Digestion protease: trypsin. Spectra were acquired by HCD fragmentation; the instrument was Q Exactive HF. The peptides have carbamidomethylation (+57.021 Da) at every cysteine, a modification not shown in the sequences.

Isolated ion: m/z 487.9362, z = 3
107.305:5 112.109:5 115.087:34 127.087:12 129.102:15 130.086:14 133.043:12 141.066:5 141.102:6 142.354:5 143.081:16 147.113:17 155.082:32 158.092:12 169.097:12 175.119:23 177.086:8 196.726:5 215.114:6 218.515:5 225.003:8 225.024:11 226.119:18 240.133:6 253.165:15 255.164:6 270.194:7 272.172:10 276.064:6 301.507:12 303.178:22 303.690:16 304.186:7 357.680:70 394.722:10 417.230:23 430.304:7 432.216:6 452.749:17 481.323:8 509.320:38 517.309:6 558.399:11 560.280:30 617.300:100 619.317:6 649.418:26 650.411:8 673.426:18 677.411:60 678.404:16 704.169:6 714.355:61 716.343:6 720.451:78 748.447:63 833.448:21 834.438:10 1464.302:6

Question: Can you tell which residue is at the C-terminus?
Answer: It is arginine (R).

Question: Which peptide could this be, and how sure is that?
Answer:
  IRPAAPAAPGAGEAGR - firm

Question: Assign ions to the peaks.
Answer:
- 115.087: internal-AA-CO
- 127.087: b2-NH3++
- 141.102: internal-PA-CO
- 143.081: internal-AA
- 155.082: internal-PG
- 158.092: y1-NH3
- 169.097: internal-PA
- 175.119: y1
- 215.114: y2-NH3
- 226.119: internal-APG
- 240.133: internal-PAA
- 253.165: b2-NH3
- 255.164: b5++
- 270.194: b2
- 303.178: y3
- 303.690: b6++
- 357.680: y8++
- 432.216: y4
- 481.323: a5
- 509.320: b5
- 560.280: y6
- 617.300: y7
- 649.418: a7
- 677.411: b7
- 714.355: y8
- 720.451: a8
- 748.447: b8

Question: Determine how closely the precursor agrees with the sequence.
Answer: Computed m/z 487.9355, giving +1.3 ppm error.